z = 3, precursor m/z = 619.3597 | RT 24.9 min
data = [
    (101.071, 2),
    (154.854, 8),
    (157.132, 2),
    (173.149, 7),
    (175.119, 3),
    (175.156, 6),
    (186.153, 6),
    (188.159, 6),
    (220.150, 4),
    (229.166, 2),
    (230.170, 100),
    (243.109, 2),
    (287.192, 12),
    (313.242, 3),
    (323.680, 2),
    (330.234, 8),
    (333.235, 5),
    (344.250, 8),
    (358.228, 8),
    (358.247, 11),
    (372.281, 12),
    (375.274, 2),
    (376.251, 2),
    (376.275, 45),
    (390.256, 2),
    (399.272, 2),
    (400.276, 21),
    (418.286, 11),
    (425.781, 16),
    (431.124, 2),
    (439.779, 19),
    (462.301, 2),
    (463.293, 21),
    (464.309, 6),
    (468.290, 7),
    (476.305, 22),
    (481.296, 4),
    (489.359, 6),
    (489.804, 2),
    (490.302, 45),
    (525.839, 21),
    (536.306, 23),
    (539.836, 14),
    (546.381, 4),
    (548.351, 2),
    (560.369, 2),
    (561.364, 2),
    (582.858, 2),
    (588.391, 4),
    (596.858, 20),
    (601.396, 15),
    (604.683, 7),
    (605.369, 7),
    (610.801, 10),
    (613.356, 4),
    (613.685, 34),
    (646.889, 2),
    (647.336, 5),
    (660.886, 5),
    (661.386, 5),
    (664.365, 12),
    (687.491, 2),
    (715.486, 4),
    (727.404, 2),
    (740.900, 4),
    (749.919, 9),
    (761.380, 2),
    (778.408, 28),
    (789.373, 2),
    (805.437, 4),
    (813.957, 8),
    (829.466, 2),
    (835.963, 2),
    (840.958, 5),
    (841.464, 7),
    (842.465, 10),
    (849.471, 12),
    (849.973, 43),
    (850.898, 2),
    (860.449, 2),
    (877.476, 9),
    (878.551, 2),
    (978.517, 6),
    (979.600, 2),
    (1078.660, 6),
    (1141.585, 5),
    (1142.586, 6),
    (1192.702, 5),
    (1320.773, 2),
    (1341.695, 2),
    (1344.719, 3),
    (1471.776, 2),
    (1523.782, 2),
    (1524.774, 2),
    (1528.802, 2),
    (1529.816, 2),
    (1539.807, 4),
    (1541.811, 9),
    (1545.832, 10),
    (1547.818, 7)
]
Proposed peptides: {"(tmt)-QK(tmt)YTVNQC(cam)K(tmt)": 0.99}
Monoisotopic mass: 1855.0594 Da
Precursor mass error: -1.2 ppm
Bonds covered: 8 of 8
Order not shown by the fragments: none
Fragment ions:
* 101.071 = imm. Q
* 230.170 = intact tag
* 330.234 = a1
* 358.228 = b1
* 358.247 = b2 2+
* 376.275 = y1
* 439.779 = b3 2+
* 481.296 = b4-H2O 2+
* 490.302 = b4 2+
* 536.306 = y2
* 539.836 = b5 2+
* 596.858 = b6 2+
* 613.356 = p-H2O 3+
* 613.685 = p-NH3 3+
* 647.336 = y3-NH3
* 660.886 = b7 2+
* 661.386 = b7 2+ M+1
* 664.365 = y3
* 687.491 = a2
* 715.486 = b2
* 740.900 = b8 2+
* 749.919 = y8 2+
* 761.380 = y4-NH3
* 778.408 = y4
* 860.449 = y5-NH3
* 877.476 = y5
* 878.551 = b3
* 978.517 = y6
* 979.600 = b4
* 1078.660 = b5
* 1141.585 = y7
* 1142.586 = y7 M+1
* 1192.702 = b6
* 1320.773 = b7

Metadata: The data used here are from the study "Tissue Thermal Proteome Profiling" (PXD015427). The sample derives from Rattus norvegicus. Digested with trypsin. MS2 spectra: HCD, acquired on Q Exactive.